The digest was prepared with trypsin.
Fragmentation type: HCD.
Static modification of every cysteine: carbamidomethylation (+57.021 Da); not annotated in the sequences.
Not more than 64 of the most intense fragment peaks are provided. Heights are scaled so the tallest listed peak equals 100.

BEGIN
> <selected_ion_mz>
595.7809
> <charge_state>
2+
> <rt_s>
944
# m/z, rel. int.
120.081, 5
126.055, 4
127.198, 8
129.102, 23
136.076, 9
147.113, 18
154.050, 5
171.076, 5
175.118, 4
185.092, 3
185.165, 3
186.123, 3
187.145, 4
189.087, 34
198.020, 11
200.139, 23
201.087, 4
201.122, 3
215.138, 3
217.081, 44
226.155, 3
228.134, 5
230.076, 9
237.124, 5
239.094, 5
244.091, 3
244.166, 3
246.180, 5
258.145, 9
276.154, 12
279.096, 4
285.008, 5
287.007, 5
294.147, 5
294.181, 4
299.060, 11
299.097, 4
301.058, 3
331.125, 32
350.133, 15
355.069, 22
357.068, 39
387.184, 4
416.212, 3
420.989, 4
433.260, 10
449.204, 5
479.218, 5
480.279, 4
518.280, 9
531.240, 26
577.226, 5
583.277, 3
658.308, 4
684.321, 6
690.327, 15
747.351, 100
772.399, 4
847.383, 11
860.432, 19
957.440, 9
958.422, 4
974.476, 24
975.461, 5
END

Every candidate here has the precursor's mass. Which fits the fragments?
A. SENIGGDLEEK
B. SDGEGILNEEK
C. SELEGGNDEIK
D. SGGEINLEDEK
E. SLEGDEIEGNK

Answer: A
Tally of matched b and y ions: 9 for A, 2 for B, 3 for C, 5 for D and 3 for E.

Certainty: 99%
Peak identities: 147.113 (y1 +K) | 276.154 (y2 +E) | 518.280 (y4 +LE) | 690.327 (y6 +GD) | 747.351 (y7 +G) | 860.432 (y8 +I) | 974.476 (y9 +N) | 217.081 (b2 +SE) | 331.125 (b3 +N) | 129.102 (y1-H2O) | 258.145 (y2-H2O) | 387.184 (y3-H2O) | 957.440 (y9-NH3) | 189.087 (a2) | 200.139 (internal NI-CO) | 228.134 (internal NI) | 230.076 (internal GGD) | 244.091 (internal EN)